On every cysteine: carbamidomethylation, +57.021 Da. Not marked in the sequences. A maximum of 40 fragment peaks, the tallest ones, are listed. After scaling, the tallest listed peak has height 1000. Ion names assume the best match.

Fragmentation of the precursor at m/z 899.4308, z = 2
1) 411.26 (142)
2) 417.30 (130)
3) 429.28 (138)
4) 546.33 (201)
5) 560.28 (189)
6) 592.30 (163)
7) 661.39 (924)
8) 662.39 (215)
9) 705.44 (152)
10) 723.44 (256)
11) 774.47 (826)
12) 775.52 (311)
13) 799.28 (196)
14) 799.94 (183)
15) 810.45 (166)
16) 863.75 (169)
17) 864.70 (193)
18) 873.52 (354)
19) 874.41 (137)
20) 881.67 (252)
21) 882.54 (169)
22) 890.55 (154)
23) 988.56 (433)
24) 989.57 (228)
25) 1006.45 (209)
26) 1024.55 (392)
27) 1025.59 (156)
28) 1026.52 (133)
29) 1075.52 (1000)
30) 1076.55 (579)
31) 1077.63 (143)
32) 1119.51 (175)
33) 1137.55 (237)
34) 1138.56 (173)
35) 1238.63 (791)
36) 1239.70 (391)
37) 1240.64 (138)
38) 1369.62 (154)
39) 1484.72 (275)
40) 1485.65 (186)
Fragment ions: y3 at 417.30, y4 at 546.33, y5 at 661.39, y6 at 774.47, y7 at 873.52, y8 at 988.56, y9 at 1075.52, y10 at 1238.63, y11 at 1369.62, y12 at 1484.72, b4 at 429.28, b5 at 560.28, b6 at 723.44, b7 at 810.45, b9 at 1024.55, b10 at 1137.55, b4-H2O at 411.26, b6-H2O at 705.44, b9-H2O at 1006.45, b10-H2O at 1119.51, precursor-H2O++ at 890.55, y5 iso1 at 662.39, y6 iso1 at 775.52, y7 iso1 at 874.41, y8 iso1 at 989.57, b9 iso1 at 1025.59, y9 iso1 at 1076.55, b10 iso1 at 1138.56, y10 iso1 at 1239.70, y12 iso1 at 1485.65
What it could be:
1. SLIDMYSDVLDELER (99%)
Modified residues: none
Molecular formula: C77H124N18O29S
Calculated mass: 1796.8502 Da
Precursor mass error: -1.8 ppm
Intensity explained: 85%
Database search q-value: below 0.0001
Neutral mass: 1796.847 Da
Residues whose order the peaks leave open: S1-I3, L13-R15

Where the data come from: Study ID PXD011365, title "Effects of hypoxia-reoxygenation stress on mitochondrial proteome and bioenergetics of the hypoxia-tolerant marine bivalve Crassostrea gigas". The sample was taken from Magallana gigas. Experimental condition: material: gill mitochondria; extract: phosphoprotein-enriched mitochondrial proteins. Proteins were proteolysed with trypsin. The fragment scans are low resolution (about ±0.5 m/z).